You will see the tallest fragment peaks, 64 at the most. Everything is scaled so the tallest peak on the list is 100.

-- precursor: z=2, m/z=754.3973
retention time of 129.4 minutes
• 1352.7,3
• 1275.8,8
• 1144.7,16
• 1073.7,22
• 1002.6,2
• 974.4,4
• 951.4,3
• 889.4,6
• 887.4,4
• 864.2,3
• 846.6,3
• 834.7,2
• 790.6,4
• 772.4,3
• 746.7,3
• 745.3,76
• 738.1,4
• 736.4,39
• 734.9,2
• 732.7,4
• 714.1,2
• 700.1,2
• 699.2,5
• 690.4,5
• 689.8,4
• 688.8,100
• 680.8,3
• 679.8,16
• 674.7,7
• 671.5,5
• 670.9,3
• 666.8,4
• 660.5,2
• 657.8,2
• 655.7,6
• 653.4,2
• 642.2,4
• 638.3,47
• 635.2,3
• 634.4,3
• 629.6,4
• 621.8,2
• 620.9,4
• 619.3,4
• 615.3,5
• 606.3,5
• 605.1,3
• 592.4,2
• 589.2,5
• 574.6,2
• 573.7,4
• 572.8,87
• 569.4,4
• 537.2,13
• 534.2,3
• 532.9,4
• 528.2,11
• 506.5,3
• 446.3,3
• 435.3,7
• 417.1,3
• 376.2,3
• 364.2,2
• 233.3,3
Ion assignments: 233.3 y2 +TL, 364.2 y3 +M, 435.3 y4 +A, 534.2 y5 +V, 736.4 y7 +DS, 671.5 b4, 772.4 b5 +T, 974.4 b7 +DS, 1073.7 b8 +V, 1144.7 b9 +A, 1275.8 b10 +M, 653.4 b4-H2O, 745.3 precursor-H2O(2+)
First choice: (tmt)-EAQLTDSVAMTL (prob. 0.99)
Mods: a TMT 6/10/11-plex tag on the N-terminus; Theoretical neutral mass: 1506.7802 Da; Mass error: -0.1 ppm; Bond coverage: 6 of 11; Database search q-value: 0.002; Protein: EIF5-mimic protein (PAPYR_8504, A0ABQ8UFZ7); Organism: Paratrimastix pyriformis; Observed mass: 1506.780 Da; Order taken from the database: E1-L4, D6-S7, T11-L12

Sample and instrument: Material from Paratrimastix pyriformis was analysed. The sample: material: cells; tmt channels: differential centrifugation subcellular fractions (LOPIT). Proteolytic enzyme: trypsin. The fragmentation method was CID, and the measurements were made on Orbitrap Fusion. Fragments were measured at unit resolution, so match them within 0.5 m/z.